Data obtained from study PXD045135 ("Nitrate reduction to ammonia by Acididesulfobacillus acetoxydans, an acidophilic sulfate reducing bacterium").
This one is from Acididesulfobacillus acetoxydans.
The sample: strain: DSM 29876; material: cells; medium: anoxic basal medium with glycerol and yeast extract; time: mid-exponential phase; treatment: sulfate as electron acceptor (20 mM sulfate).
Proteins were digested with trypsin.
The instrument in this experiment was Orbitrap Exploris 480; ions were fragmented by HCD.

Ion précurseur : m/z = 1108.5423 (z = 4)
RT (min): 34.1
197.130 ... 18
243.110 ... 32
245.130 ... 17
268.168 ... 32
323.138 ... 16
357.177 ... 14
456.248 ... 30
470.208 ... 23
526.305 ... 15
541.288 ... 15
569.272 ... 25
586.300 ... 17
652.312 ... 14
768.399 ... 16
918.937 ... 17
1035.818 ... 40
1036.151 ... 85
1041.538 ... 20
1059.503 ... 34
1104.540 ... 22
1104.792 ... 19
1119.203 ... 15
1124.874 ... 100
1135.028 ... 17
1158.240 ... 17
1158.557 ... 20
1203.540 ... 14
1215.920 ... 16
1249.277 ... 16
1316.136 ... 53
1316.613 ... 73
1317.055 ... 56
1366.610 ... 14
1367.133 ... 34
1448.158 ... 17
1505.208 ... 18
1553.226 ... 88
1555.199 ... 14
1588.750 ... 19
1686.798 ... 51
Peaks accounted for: 918.937 y15++ | 1366.610 y24++ | 1448.158 y25++ | 1553.226 y27++ | 1035.818 y27+++ | 1588.750 y28++ | 1059.503 y28+++ | 1686.798 y30++ | 1124.874 y30+++ | 243.110 b2 | 586.300 b5 | 1215.920 b34+++ | 323.138 b3-NH3 | 470.208 b4-NH3 | 569.272 b5-NH3 | 768.399 b7-H2O | 1041.538 b10-H2O | 197.130 internal VP | 245.130 internal PF | 268.168 internal PVA | 1036.151 y27+++ M+1
Putative peptide: QNPFVTVSSVPVAPLYTPEHSAGTDYERDLGYPGSYPYTR 60%
Neutral mass: 4430.140 Da